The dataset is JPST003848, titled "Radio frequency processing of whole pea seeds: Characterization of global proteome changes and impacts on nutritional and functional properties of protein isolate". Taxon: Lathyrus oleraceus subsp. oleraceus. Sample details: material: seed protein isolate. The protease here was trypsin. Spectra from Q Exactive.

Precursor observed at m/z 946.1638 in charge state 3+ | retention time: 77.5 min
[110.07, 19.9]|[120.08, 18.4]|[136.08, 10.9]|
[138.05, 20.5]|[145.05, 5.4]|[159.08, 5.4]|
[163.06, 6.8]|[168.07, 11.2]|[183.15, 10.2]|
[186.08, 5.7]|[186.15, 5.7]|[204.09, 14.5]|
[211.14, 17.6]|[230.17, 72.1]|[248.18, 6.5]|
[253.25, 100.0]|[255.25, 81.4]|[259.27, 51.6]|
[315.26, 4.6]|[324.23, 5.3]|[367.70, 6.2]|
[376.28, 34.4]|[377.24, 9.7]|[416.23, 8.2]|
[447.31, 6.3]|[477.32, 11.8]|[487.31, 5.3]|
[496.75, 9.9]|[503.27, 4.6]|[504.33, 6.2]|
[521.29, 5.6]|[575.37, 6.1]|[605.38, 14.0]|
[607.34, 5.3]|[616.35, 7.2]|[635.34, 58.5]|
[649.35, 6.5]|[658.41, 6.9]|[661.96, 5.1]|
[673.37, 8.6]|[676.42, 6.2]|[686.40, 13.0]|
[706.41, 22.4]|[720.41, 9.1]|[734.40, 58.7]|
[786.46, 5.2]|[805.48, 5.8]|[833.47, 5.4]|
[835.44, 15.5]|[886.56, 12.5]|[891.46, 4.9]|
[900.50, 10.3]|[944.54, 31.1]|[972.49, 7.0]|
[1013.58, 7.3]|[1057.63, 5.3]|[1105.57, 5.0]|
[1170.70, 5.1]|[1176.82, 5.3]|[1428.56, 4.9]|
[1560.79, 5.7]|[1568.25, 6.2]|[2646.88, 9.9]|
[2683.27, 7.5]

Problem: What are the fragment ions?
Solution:
- cleaved tag, 230.17
- b5, 734.40
- b4, 635.34
- y1, 376.28
- b7, 944.54
- a5, 706.41
- imm H, 110.07
- imm F, 120.08
- y5, 835.44
- y3, 605.38
- b1, 377.24
- y4, 720.41
- y6, 972.49
- y2, 504.33
- b3, 521.29
- a4, 607.34
- y2-NH3, 487.31
- b8, 1057.63
- PLL internal, 324.23

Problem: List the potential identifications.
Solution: [TMT6plex]-FGSNVPLLLMNSFNTHDDTQK[TMT6plex] (0.99)

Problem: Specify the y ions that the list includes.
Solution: y1, y2, y3, y4, y5 and y6.